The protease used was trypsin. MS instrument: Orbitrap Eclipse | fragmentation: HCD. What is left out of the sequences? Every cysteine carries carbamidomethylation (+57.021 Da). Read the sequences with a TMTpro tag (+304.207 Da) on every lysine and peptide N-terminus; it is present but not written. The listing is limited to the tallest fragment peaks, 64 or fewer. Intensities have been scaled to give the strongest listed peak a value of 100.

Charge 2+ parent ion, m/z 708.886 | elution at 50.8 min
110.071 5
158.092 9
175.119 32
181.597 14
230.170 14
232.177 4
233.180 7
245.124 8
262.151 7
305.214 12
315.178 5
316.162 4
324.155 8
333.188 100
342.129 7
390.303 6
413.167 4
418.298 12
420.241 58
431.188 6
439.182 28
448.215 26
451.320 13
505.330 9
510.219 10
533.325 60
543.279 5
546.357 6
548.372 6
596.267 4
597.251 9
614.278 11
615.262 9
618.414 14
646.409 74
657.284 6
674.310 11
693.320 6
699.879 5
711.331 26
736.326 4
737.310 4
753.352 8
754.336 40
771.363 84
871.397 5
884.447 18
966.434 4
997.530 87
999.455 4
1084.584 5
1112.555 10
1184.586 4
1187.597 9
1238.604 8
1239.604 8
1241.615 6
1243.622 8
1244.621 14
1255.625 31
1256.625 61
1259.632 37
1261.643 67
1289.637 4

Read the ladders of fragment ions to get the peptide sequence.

With a charge of 2+, the precursor at m/z 708.886 amounts to 1415.757 Da as a neutral molecule.

y ladder, starting at 19.018 for water plus a proton, read from the C-terminus:
y1 175.119: +156.101 = R
y2 262.151: +87.032 = S
y3 333.188: +71.037 = A
y4 448.215: +115.027 = D
y6 674.310: +226.095 = a gap, perhaps E + P
y7 771.363: +97.053 = P
y8 884.447: +113.084 = L/I
y9 997.530: +113.083 = L/I
Subtracting the last y ion from MH+: 419.23 = D with the terminal +304.21

b series, N-terminal residue first, counted from a proton (1.007):
b1 420.241: +419.234 = D with the terminal +304.21
b2 533.325: +113.084 = L/I
b3 646.409: +113.084 = L/I
b? 1084.584: +438.175 = residues not identified by this step
Mass difference, last b ion to MH+ minus H2O: 314.17 = residues not identified by this step

The steps fix DLLP[226.095]DASR, where a mass stands for residues that they leave open. Read L as L or I.

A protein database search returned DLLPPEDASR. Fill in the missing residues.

226.095 = PE (calculated 226.095)
Its calculated mass is 1415.758 Da, and the precursor gives 1415.757.

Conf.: 0.99
Fragment assignments: y1+ (175.119), y2+ (262.151), y3+ (333.188), y4+ (448.215), y6+ (674.310), y7+ (771.363), y8+ (884.447), y9+ (997.530), b1+ (420.241), b2+ (533.325), b3+ (646.409), b7+ (1084.584), y1-NH3+ (158.092), y2-NH3+ (245.124), y3-H2O+ (315.178), y3-NH3+ (316.162), y4-NH3+ (431.188), y6-NH3+ (657.284), y7-H2O+ (753.352), y7-NH3+ (754.336), a2+ (505.330), a3+ (618.414), precursor-H2O++ (699.879), int. PPE (324.155), int. PED (342.129), int. PEDA (413.167), int. PPED (439.182), int. PPEDA (510.219), int. PPEDAS (597.251), whole tag (305.214)